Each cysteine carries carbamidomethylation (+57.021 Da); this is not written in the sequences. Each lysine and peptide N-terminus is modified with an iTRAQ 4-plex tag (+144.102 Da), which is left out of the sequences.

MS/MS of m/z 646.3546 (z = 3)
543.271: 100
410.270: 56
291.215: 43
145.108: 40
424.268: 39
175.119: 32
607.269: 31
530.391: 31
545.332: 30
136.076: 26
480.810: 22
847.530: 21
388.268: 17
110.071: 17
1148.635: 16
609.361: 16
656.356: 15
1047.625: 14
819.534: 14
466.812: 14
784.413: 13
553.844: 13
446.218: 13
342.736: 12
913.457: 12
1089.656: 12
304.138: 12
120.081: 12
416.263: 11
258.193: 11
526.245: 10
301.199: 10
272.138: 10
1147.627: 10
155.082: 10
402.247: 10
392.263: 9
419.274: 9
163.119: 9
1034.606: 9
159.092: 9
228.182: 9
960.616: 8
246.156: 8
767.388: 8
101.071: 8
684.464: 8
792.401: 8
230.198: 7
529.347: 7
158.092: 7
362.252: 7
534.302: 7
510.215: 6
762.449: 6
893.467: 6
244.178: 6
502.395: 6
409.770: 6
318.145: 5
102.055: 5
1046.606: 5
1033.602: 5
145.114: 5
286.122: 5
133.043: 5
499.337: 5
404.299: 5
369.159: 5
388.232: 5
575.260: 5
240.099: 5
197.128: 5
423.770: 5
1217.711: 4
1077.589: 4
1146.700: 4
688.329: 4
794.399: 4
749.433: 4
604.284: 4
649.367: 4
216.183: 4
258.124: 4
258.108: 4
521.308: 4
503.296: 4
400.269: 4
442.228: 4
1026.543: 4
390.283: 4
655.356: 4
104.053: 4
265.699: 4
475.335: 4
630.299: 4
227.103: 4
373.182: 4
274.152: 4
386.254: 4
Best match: LKPGYLEQLPGMM[Oxidation]R
Estimated confidence: possible, 60%
Alternatives: LKPGYLEQLPGM[Oxidation]MR, possible, 40%
Source protein: Glutathione S-transferase Mu 7 (Gstm7, Q80W21)
Taxon: Mus musculus
Ion assignments under the best match:
imm(Q): 101.071
imm(E): 102.055
imm(M): 104.053
imm(Y): 136.076
whole tag: 145.108
y1-NH3: 158.092
y1: 175.119
y3^2+: 227.103
a1: 230.198
b1: 258.193
b2^2+: 265.699
y5-CH4SO^2+: 272.138
internal PGM: 286.122
y5^2+: 304.138
internal PGY: 318.145
b4^2+: 342.736
b5^2+: 424.268
y4-CH4SO: 446.218
b6^2+: 480.810
a2: 502.395
y4: 510.215
b2: 530.391
y5-CH4SO: 543.271
b7^2+: 545.332
y5: 607.269
b8^2+: 609.361
y6-CH4SO: 656.356
b4: 684.464
internal PGYLEQ: 688.329
y7-CH4SO: 784.413
a5: 819.534
b5: 847.530
y8-CH4SO: 913.457
b6: 960.616
y9-CH4SO: 1026.543
b7: 1089.656
b8: 1217.711

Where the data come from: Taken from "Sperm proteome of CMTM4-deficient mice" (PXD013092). The sample material stems from Mus musculus. Recorded for this sample: material: sperm; itraq mix: Cmtm4 knockout and wild type. Proteins were digested with trypsin. Spectrometer: Q Exactive.